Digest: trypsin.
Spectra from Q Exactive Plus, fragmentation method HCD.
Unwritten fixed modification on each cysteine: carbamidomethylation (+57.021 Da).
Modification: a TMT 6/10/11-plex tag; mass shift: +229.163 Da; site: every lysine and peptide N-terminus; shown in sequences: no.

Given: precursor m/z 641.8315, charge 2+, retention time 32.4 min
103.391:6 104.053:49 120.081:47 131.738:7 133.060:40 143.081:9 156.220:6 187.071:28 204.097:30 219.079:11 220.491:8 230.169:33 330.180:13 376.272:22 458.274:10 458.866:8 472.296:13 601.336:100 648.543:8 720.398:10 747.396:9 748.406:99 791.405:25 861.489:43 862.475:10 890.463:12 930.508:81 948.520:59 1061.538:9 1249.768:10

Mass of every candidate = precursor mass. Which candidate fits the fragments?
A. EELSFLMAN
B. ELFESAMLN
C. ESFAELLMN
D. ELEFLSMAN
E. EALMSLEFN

Final answer: D, ELEFLSMAN. Matched b and y ion counts: 4 for A, 3 for B, 1 for C, 7 for D and 1 for E.

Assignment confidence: 99%
Fragment annotation:
m/z 104.053: imm. M
m/z 120.081: imm. F
m/z 133.060: y1
m/z 187.071: y2-NH3
m/z 204.097: y2
m/z 219.079: internal SM
m/z 230.169: whole tag
m/z 472.296: b2
m/z 601.336: b3
m/z 748.406: b4
m/z 861.489: b5
m/z 930.508: b6-H2O
m/z 948.520: b6
m/z 1061.538: b7-H2O